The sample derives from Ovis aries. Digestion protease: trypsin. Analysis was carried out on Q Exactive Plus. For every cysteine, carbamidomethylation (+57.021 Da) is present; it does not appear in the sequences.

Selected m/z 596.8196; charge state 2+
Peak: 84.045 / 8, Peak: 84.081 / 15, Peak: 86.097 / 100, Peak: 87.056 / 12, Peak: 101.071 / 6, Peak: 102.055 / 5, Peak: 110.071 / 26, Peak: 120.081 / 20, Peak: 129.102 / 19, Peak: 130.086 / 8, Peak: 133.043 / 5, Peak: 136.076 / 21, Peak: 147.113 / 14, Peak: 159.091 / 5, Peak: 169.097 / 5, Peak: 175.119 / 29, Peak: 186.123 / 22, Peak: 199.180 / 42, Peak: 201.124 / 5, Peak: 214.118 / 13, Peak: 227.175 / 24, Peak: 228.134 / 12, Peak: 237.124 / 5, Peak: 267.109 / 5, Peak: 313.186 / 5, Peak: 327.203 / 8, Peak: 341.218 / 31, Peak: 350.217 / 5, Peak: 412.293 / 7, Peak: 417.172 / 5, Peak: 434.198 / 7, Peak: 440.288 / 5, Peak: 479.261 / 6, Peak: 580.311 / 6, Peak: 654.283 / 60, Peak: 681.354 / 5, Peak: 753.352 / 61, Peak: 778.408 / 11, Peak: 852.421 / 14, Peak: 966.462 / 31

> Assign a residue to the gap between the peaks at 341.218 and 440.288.
Delta = 99.070; match: valine (V) (residue mass 99.068).

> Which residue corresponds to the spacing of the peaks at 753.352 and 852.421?
The match is valine (V): gap 99.069, residue mass 99.068.

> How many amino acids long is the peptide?
It has 11 residues.

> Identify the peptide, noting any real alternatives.
LLNVVGYSGDR
Probability correct: 99%
Competing matches: none found

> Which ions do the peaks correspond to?
y1+ (175.119), y4+ (434.198), y6+ (654.283), y7+ (753.352), y8+ (852.421), y9+ (966.462), b2+ (227.175), b3+ (341.218), b4+ (440.288), y4-NH3+ (417.172), a2+ (199.180), a4+ (412.293), int NV-CO (186.123), int NV (214.118), int LN (228.134), int NVV (313.186), int LNV (327.203), immonium L/I (86.097), immonium N (87.056), immonium Y (136.076)

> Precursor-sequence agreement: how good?
The calculated m/z is 596.8197, so the error is -0.1 ppm.

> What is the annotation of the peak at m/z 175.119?
Ion: y1+. m/z: 175.119. Corresponds to the last residue (R), charge 1+.

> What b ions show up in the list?
b2, b3 and b4.